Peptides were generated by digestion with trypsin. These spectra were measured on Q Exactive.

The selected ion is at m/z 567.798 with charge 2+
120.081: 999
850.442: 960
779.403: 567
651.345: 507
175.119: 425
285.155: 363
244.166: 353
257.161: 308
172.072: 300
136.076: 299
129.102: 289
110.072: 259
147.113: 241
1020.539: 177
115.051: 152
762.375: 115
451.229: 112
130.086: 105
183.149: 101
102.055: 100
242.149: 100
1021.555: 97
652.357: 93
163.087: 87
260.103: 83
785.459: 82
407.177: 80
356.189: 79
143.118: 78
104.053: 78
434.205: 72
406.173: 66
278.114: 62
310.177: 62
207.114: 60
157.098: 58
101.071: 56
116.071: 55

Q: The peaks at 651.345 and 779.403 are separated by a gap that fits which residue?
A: The observed gap, 128.058, agrees with the residue mass of glutamine (Q), 128.059.

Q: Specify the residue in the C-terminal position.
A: Arginine [R].

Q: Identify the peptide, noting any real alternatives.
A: [Carbamyl]-AGLAQSLFER
Probability: 90%
Other possibilities: none in contention

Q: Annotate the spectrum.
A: 175.119 -> y1+, 451.229 -> y3+, 651.345 -> y5+, 779.403 -> y6+, 850.442 -> y7+, 1020.539 -> y9+, 115.051 -> b1+, 172.072 -> b2+, 285.155 -> b3+, 356.189 -> b4+, 434.205 -> y3-NH3+, 762.375 -> y6-NH3+, 257.161 -> a3+, 242.149 -> internal GLA, 101.071 -> Imm-Q, 102.055 -> Imm-E, 120.081 -> Imm-F

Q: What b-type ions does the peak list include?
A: b1, b2, b3 and b4.

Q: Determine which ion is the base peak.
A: You are looking at Imm-F at m/z 120.081, which corresponds to the immonium ion of phenylalanine.

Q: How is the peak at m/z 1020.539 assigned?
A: The peak at m/z 1020.539 is the ion y9+, which here means the last 9 residues (GLAQSLFER), charge 1+.

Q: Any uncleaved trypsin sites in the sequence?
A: Zero.